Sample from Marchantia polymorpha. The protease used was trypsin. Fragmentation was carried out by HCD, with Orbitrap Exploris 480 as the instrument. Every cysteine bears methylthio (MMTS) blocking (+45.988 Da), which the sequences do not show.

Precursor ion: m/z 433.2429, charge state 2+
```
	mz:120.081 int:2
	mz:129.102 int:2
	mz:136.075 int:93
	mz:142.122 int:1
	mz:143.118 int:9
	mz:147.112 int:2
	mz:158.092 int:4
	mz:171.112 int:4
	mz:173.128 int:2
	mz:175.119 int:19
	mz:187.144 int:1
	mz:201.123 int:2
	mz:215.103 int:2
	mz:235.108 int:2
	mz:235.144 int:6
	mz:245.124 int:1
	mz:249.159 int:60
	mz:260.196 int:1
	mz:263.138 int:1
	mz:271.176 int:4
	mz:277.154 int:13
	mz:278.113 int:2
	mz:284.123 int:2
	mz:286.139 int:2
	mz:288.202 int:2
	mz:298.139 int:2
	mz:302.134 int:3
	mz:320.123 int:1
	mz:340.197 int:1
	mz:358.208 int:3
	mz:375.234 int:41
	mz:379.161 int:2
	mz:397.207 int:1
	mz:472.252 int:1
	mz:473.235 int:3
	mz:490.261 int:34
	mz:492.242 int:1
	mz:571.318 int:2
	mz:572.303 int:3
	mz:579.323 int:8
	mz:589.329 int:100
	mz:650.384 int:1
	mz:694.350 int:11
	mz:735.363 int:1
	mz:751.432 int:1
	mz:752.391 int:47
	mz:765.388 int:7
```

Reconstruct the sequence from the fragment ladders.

Precursor m/z = 433.2429, charge = 2+, neutral mass = 864.471 Da.

y ladder (C-terminus first), start = water + proton (19.018):
y1 175.119: +156.101 = R
y2 288.202: +113.083 = L/I
y3 375.234: +87.032 = S
y4 490.261: +115.027 = D
y5 589.329: +99.068 = V
y6 752.391: +163.062 = Y
Step from the final y ion to the whole peptide (MH+): 113.09 = L/I

Peptide matched to the spectrum: LYVDSLR, computed mass 864.471 Da. Caveat: nothing in these steps tells L from I.

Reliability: 99%
Peaks accounted for: 589.329 is y5 | 136.075 is immonium Y | 249.159 is a2 | 752.391 is y6 | 375.234 is y3 | 490.261 is y4 | 175.119 is y1 | 277.154 is b2 | 235.144 is int. YV-CO | 158.092 is y1-NH3 | 271.176 is y2-NH3 | 473.235 is b4-H2O | 358.208 is b3-H2O | 302.134 is int. VDS | 572.303 is y5-NH3 | 201.123 is int. SL | 173.128 is int. SL-CO | 571.318 is y5-H2O | 215.103 is int. VD | 288.202 is y2 | 284.123 is int. VDS-H2O | 735.363 is y6-NH3 | 263.138 is int. YV | 472.252 is y4-H2O
Probably co-isolated: VADFGLSR (2+), giving 171.112 is b2 | 286.139 is b3 | 579.323 is y5 | 694.350 is y6 | 765.388 is y7